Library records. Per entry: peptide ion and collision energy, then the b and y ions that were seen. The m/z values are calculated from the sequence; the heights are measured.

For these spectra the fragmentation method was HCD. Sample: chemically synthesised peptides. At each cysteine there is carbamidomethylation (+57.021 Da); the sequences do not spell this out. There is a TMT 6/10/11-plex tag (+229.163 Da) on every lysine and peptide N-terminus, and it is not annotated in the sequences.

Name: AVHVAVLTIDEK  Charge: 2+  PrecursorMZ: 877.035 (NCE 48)
301.207 100 b1
376.276 18 y1
400.276 74 b2
505.318 21 y2
537.335 59 b3
620.345 6 y3
636.403 22 b4
707.440 19 b5
733.429 3 y4
806.509 4 b6
834.477 4 y5
919.593 2 b7
947.561 2 y6
1117.667 1 y8

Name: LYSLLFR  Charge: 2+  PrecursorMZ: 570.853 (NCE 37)
175.119 86 y1
322.187 9 y2
343.254 36 b1
435.271 5 y3
506.318 17 b2
548.355 7 y4
593.350 56 b3
635.388 17 y5
706.434 100 b4
798.451 48 y6
819.518 76 b5
966.586 19 b6

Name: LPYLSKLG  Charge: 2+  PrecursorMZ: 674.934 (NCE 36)
343.254 69 b1
440.307 3 b2
503.810 2 y7++
546.381 9 y3
580.876 7 b6++
603.370 7 b3
633.413 24 y4
637.418 4 b7++
716.454 6 b4
746.497 17 y5
803.486 3 b5
909.561 8 y6
1006.613 100 y7

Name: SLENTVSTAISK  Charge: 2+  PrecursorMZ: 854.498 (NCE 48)
317.202 100 b1
376.276 24 y1
430.286 39 b2
463.308 34 y2
559.329 51 b3
576.392 10 y3
647.429 7 y4
673.372 44 b4
748.477 4 y5
774.419 25 b5
835.509 6 y6
873.488 7 b6
960.520 6 b7
1061.568 2 b8

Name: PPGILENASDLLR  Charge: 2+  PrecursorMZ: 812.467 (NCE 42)
175.119 78 y1
288.203 10 y2
327.223 7 b1
401.287 100 y3
481.297 18 b3
516.314 7 y4
594.381 41 b4
603.346 6 y5
649.359 1 y12++
674.383 8 y6
707.465 23 b5
788.426 19 y7
836.508 17 b6
917.469 6 y8
950.551 9 b7
1021.588 3 b8
1030.553 7 y9
1108.620 2 b9
1143.637 2 y10
1200.658 6 y11
1223.647 17 b10
1297.711 24 y12
1336.731 2 b11
1449.815 5 b12

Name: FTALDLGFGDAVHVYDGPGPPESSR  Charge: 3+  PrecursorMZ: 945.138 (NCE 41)
175.119 23 y1
262.151 5 y2
349.183 17 y3
377.239 18 b1
478.226 3 y4
478.286 18 b2
549.323 33 b3
575.278 6 y5
662.407 21 b4
672.331 13 y6
729.353 6 y7
777.434 100 b5
787.414 3 b13++
826.405 11 y8
883.427 90 y9
890.518 23 b6
947.540 44 b7
998.454 8 y10
1094.608 5 b8
1151.630 2 b9
1161.517 19 y11
1260.585 9 y12
1266.657 17 b10
1337.694 10 b11
1397.644 4 y13
1436.762 6 b12